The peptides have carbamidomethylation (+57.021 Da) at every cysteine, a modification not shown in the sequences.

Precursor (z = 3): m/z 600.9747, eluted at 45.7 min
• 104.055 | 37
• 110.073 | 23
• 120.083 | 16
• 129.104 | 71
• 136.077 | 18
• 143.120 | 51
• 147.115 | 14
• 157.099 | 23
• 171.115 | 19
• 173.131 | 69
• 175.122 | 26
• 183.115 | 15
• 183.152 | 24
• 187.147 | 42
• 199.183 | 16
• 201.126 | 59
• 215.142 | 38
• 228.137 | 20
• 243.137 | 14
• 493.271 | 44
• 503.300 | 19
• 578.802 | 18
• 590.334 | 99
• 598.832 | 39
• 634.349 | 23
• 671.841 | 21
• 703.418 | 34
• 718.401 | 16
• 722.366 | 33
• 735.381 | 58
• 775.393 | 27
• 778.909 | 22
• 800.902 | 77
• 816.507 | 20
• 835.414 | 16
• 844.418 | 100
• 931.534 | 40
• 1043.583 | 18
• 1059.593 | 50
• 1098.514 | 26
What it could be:
1) LSMSDAHQDLISSQLR 99%
PTMs: none | Formula: C74H125N23O27S | Monoisotopic mass: 1799.8836 Da | Share of listed intensity explained: 58% | Protein's organism: Carnobacterium maltaromaticum | Order not fixed by the main ion series: S4-D5, S13-L15
Explained peaks:
- imm. M, 104.055
- imm. H, 110.073
- a2+, 173.131
- y1+, 175.122
- b2-H2O+, 183.115
- b2+, 201.126
- y4+, 503.300
- y5+, 590.334
- y10++, 598.832
- y11++, 634.349
- y6+, 703.418
- y13++, 735.381
- y14++, 800.902
- y7+, 816.507
- y15-H2O++, 835.414
- y15++, 844.418
- y8+, 931.534
- y9+, 1059.593

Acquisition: Enzyme used for proteolysis: trypsin. Acquired on Q Exactive HF-X with HCD.